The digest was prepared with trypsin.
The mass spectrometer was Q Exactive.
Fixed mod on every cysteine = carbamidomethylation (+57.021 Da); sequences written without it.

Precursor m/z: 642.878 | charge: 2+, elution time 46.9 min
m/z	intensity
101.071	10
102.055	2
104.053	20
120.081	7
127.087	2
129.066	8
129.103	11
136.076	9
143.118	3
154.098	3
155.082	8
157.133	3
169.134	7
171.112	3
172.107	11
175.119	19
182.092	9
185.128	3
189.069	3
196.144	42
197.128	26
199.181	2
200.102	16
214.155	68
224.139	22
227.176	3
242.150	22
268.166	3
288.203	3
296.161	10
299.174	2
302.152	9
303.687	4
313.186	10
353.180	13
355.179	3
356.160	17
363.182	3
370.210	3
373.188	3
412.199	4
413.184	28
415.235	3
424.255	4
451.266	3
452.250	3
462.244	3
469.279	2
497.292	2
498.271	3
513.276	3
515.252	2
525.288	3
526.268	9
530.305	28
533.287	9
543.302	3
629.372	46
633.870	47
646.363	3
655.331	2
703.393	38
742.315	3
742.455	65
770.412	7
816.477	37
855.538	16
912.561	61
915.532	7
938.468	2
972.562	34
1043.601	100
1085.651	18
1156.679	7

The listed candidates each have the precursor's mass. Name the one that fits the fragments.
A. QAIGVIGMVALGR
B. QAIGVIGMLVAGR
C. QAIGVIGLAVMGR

It is C, QAIGVIGLAVMGR. Matching the b and y ions to the spectrum gives 13 for A, 13 for B and 15 for C.

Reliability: secure
Matched peaks:
101.071: a1
104.053: imm(M)
172.107: a2
175.119: y1
182.092: b2-H2O
200.102: b2
296.161: b3-NH3
302.152: internal-AVM
313.186: b3
353.180: b4-NH3
363.182: y3
370.210: b4
415.235: internal-LAVM
451.266: b5-H2O
452.250: b5-NH3
462.244: y4
469.279: b5
533.287: y5
633.870: precursor-H2O 2+
646.363: y6
703.393: y7
816.477: y8
915.532: y9
972.562: y10
1085.651: y11
1156.679: y12
Probably mixed in: QIMGLLVNQLR (2+), giving b2 242.150, y2 288.203, b3 373.188, y4 530.305, y5 629.372, y6 742.455, y7 855.538, y8 912.561, y9 1043.601